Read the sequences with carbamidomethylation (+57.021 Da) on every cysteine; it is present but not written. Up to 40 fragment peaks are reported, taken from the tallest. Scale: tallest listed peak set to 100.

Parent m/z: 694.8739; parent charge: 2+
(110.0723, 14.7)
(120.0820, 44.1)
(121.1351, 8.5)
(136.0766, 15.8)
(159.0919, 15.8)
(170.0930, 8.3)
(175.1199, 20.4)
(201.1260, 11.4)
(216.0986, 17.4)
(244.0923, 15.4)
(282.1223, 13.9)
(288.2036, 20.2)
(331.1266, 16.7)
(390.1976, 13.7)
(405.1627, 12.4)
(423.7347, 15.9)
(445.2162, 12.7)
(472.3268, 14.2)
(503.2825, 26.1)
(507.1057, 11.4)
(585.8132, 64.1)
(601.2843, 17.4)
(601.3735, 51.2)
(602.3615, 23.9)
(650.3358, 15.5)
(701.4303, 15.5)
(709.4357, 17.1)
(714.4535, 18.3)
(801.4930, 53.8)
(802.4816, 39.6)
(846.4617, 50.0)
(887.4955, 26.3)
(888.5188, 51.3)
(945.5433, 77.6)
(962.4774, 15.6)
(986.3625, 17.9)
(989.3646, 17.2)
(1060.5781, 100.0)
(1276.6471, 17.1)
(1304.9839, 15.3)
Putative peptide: ISQDGSSLEALLR
Assignment confidence: 99%
PTMs: none; Chemical formula: C58H101N17O22; Error: +1.8 ppm; Backbone bonds with an ion: 10 of 12; Protein's organism: Homo sapiens; Precursor neutral mass: 1387.733 Da; Residues whose order the peaks leave open: I1-S2, A10-L11
Fragment assignments: 1060.5781 y10+, 945.5433 y9+, 585.8132 y11-H2O++, 801.4930 y7+, 888.5188 y8+, 601.3735 y5+, 175.1199 y1+, 288.2036 y2+, 714.4535 y6+, 216.0986 internal SQ, 331.1266 internal SQD, 244.0923 internal QD, 472.3268 y4+, 201.1260 b2+

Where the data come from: This sample is of Homo sapiens origin. The spectra were recorded with HCD fragmentation.